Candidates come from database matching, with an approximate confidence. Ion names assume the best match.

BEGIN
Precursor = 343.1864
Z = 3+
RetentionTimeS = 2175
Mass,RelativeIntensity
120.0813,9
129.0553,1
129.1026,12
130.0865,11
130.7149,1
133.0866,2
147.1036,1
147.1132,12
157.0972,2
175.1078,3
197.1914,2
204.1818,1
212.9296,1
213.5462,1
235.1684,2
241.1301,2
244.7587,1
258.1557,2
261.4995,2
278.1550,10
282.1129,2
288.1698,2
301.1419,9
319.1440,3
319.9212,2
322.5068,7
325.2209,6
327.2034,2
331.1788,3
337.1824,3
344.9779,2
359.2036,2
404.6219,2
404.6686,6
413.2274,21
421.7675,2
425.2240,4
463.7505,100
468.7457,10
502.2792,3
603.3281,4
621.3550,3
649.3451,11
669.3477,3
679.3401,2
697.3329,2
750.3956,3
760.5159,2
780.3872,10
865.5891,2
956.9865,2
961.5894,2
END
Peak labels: 120.0813 -> imm. F, 129.1026 -> y1-H2O, 130.0865 -> y1-NH3, 147.1132 -> y1, 175.1078 -> a2, 258.1557 -> int. TR, 278.1550 -> y2, 337.1824 -> prec-H2O+++, 359.2036 -> b3, 413.2274 -> y6++, 425.2240 -> y3, 463.7505 -> y7++, 502.2792 -> int. TRPF, 603.3281 -> b5, 669.3477 -> y5, 750.3956 -> b6
Best candidate: TTRPFFMK (confidence 99%)
Modifications: none
Calculated monoisotopic mass: 1026.5321 Da
Cleavages seen: 6 of 7
From protein: Aromatase (CYP19A1, P11511)
Taxon: Homo sapiens
Neutral mass: 1026.537 Da
Order not shown by the fragments: P4-F5

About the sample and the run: Species of origin: Homo sapiens. Proteins were digested with trypsin. Fragmentation method: HCD.